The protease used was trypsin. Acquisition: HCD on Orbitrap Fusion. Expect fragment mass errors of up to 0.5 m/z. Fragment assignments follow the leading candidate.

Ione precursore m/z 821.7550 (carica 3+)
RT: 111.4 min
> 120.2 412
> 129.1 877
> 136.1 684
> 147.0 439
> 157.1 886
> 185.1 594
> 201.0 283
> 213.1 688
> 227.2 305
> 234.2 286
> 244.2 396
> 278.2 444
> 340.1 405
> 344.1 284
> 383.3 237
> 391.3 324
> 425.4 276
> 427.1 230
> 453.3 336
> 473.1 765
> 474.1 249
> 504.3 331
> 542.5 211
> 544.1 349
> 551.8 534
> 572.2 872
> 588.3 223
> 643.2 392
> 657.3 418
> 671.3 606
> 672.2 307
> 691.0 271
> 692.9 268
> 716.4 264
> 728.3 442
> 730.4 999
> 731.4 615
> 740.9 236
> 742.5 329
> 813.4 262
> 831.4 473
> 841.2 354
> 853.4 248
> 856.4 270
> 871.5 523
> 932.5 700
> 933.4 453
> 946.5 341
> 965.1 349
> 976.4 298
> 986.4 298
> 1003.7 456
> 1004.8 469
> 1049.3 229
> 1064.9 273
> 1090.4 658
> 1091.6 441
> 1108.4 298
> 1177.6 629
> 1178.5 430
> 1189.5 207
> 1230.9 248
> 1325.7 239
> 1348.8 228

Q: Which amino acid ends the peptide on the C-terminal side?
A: K, that is, lysine.

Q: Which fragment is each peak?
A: [(147.0, "y1 +K"), (278.2, "y2 +M"), (391.3, "y3 +L"), (504.3, "y4 +L"), (730.4, "y6 +PE"), (831.4, "y7 +T"), (932.5, "y8 +T"), (1003.7, "y9 +A"), (1090.4, "y10 +S"), (1177.6, "y11 +S"), (185.1, "b2 +AL"), (657.3, "b6"), (129.1, "y1-H2O"), (813.4, "y7-H2O"), (986.4, "y9-NH3"), (157.1, "a2"), (120.2, "immonium F"), (731.4, "y6 M+1"), (933.4, "y8 M+1"), (1178.5, "y11 M+1")]

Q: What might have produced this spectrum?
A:
1) ALPDMEVVGLNFSSATTPELLMK 99%